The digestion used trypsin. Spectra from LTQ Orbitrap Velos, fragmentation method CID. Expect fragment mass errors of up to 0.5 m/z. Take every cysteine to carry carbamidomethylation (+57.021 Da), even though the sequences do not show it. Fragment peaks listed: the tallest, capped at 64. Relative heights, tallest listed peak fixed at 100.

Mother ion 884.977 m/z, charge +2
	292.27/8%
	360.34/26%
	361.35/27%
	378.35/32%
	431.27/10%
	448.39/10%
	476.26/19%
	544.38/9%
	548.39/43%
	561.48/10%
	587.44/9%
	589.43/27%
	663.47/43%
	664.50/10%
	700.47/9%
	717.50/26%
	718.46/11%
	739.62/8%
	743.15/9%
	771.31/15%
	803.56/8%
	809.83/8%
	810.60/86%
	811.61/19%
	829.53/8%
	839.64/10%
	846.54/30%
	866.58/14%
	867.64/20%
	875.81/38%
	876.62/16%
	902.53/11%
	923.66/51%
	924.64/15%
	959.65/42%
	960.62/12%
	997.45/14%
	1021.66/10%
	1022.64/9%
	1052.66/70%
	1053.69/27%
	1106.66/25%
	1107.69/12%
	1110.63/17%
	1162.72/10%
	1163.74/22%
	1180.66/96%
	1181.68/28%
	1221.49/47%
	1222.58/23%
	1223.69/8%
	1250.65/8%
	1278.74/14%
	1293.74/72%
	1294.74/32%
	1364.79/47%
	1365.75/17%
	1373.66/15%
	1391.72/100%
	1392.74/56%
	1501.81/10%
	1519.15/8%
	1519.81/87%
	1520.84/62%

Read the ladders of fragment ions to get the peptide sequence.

From precursor m/z 884.977 and charge 2+, the neutral mass comes to 1767.939 Da.

y ions in order from the C-terminus, measured from water plus a proton (19.018):
y 378.35: +359.33 = an unread stretch
y 548.39: +170.04 = a gap (could be A + V, or G + L/I, in either order)
y 663.47: +115.08 = D
y 810.60: +147.13 = F
y 923.66: +113.06 = L/I
y 1052.66: +129.00 = E
y 1180.66: +128.00 = K/Q
y 1293.74: +113.08 = L/I
y 1364.79: +71.05 = A
Mass difference, last y ion to MH+: 404.16 = an unread stretch

Starting from a proton (1.007), the b series reads from the N-terminus:
b 292.27: +291.26 = a gap (could be C(+57.02) + M, or K/Q + Y, in either order)
b 476.26: +183.99 = a gap (could be A + L/I, or P + S, in either order)
b 589.43: +113.17 = L/I
b 717.50: +128.07 = K/Q
b 846.54: +129.04 = E
b 959.65: +113.11 = L/I
b 1106.66: +147.01 = F
b 1278.74: +172.08 = a gap (could be A + T, or D + G, in either order)
b 1391.72: +112.98 = L/I
b 1519.81: +128.09 = K/Q
Step from the last b ion to MH+ less water: 231.13 = a gap (could be A + C(+57.02), in either order)

b 292.27 plus y 1364.79 differs from the neutral mass plus two protons by 112.89 = L/I
b 1278.74 plus y 548.39 differs from the neutral mass plus two protons by 57.18 = G

So far the sequence reads {291.26}LAL(K/Q)ELFDGL(K/Q){231.13}, with masses in place of the unread parts. Leu and Ile weigh the same, so both are written L.

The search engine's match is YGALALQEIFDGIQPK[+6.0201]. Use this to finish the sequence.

291.26 Da is YGA, whose residues add up to 291.122.
231.13 Da is PK[+6.0201], whose residues add up to 231.168.
Its calculated mass is 1767.950 Da, and the precursor gives 1767.939.

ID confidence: very strong
Peak labels:
1391.72  b13
1180.66  y10
1519.81  b14
810.60  y7
1293.74  y11
1052.66  y9
1520.84  b14 iso1
1392.74  b13 iso1
923.66  y8
1364.79  y12
548.39  y5
663.47  y6
959.65  b9
875.81  p-H2O^2
1294.74  y11 iso1
378.35  y3
846.54  b8
1181.68  y10 iso1
1053.69  y9 iso1
361.35  y3-NH3
589.43  b6
717.50  b7
360.34  y3-H2O
1106.66  b10
476.26  b5
811.61  y7 iso1
1365.75  y12 iso1
924.64  y8 iso1
1278.74  b12
960.62  b9 iso1
1107.69  b10 iso1
718.46  b7 iso1
1501.81  b14-H2O
448.39  a5
664.50  y6 iso1
561.48  a6
1162.72  y10-H2O
700.47  b7-NH3
739.62  y13^2
292.27  b3
803.56  y15^2
829.53  b8-NH3